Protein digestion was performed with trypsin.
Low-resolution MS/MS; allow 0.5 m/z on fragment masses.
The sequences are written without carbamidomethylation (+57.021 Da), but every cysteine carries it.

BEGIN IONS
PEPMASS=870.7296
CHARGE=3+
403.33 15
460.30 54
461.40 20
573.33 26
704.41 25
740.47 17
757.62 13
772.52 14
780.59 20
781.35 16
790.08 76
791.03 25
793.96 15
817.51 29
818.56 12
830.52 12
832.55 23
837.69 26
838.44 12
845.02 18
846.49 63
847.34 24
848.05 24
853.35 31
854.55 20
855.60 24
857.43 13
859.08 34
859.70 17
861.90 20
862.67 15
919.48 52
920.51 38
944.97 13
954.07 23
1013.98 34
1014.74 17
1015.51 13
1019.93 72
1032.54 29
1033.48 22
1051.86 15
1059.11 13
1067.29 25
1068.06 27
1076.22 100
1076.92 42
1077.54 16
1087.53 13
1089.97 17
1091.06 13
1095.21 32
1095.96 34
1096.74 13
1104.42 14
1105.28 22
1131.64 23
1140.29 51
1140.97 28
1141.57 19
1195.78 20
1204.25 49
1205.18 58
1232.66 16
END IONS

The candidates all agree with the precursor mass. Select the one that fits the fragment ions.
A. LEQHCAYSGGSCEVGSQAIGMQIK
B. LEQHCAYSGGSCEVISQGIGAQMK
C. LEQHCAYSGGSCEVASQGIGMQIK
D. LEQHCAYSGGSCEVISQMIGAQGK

Select D (LEQHCAYSGGSCEVISQMIGAQGK). b and y ion matches: 9 for A, 14 for B, 7 for C and 19 for D.

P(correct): 0.99
What each peak is:
* 1076.22 = b_19++
* 790.08 = b_14++ or y_22+++
* 846.49 = b_15++
* 460.30 = y_5
* 919.48 = y_9
* 1140.29 = b_21++
* 1204.25 = b_22++
* 920.51 = y_9 iso1
* 1032.54 = y_10
* 573.33 = y_6
* 704.41 = y_7
* 954.07 = b_17++
* 1131.64 = y_11
* 832.55 = y_8
* 1033.48 = y_10 iso1
* 461.40 = y_5 iso1
* 740.47 = b_13++
* 1232.66 = b_23++
* 403.33 = y_4
* 1104.42 = b_20++
* 944.97 = b_17-H2O++